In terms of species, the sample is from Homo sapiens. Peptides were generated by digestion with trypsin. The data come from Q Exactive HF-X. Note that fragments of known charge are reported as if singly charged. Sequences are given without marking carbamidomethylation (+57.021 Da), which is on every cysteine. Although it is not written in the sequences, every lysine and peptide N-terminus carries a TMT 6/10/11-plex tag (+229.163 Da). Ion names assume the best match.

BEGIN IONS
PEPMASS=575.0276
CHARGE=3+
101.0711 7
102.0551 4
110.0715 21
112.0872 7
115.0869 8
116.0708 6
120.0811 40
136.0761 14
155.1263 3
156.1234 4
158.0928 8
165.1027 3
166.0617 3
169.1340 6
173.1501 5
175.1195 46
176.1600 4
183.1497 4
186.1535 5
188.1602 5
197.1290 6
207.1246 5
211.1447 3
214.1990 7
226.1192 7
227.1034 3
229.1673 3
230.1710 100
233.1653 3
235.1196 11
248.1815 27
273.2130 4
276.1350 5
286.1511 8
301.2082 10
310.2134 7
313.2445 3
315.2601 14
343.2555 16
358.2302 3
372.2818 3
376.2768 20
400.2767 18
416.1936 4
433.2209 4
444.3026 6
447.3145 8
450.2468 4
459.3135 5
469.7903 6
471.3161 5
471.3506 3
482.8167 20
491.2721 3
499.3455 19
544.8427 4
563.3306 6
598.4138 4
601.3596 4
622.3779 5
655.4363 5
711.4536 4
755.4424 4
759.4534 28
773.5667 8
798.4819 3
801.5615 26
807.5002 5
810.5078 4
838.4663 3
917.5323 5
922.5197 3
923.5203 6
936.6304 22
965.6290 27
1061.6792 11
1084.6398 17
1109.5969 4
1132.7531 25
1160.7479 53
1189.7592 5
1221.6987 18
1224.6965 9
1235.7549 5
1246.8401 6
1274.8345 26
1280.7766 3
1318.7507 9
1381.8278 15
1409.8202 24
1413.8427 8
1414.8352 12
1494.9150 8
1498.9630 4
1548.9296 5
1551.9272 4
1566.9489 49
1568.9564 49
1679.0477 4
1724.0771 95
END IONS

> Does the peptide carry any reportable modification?
No, none to report.

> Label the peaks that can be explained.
{"imm. Q": 101.07, "imm. R-NH3": 112.09, "imm. F": 120.08, "imm. Y": 136.08, "y1-NH3+": 158.09, "y1+": 175.12, "cleaved tag": 230.17, "y2-NH3+": 286.15, "int PVL": 310.21, "a1+": 315.26, "b1+": 343.26, "y3-NH3+": 433.22, "b2+": 444.30, "y3+": 450.25, "b4++": 482.82, "y4+": 563.33, "int TKY": 622.38, "y6+": 759.45, "a3+": 773.57, "b3+": 801.56, "y7+": 922.52, "b5+": 1061.68, "a6+": 1132.75, "b6+": 1160.75}

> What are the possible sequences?
ITKYPVLFQR (very strong)